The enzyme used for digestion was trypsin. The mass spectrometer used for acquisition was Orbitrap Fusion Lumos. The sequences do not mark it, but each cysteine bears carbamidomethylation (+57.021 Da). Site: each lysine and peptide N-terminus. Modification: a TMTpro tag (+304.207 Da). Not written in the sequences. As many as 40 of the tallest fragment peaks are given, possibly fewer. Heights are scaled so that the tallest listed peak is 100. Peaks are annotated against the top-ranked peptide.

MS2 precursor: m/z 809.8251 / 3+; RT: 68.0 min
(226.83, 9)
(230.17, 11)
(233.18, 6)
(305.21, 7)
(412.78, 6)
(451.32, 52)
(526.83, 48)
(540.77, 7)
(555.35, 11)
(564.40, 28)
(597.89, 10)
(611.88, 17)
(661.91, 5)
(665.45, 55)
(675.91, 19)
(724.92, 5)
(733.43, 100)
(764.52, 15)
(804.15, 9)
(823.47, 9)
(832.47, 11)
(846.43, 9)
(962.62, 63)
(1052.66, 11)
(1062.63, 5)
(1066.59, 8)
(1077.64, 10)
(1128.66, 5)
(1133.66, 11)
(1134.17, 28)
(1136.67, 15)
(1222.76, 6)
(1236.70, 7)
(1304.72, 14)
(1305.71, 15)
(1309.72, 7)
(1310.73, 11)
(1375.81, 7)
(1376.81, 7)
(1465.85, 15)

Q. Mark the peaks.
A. intact tag 305.21, b2++ 412.78, y1 451.32, b4++ 526.83, b5++ 555.35, y2 564.40, b6++ 611.88, y3 665.45, b7++ 675.91, b8-NH3++ 724.92, b8++ 733.43, y4 764.52, prec-NH3+++ 804.15, b10-H2O++ 823.47, b10++ 832.47, y6 962.62, b4 1052.66, y7 1077.64, b6 1222.76, y10 1375.81, y10 isotope 1376.81, b8 1465.85

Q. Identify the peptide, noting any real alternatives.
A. SKIN[Deamidated]GLQDPTVTLK - 98%

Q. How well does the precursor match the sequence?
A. Against the calculated m/z of 809.8261, the error is -1.3 ppm.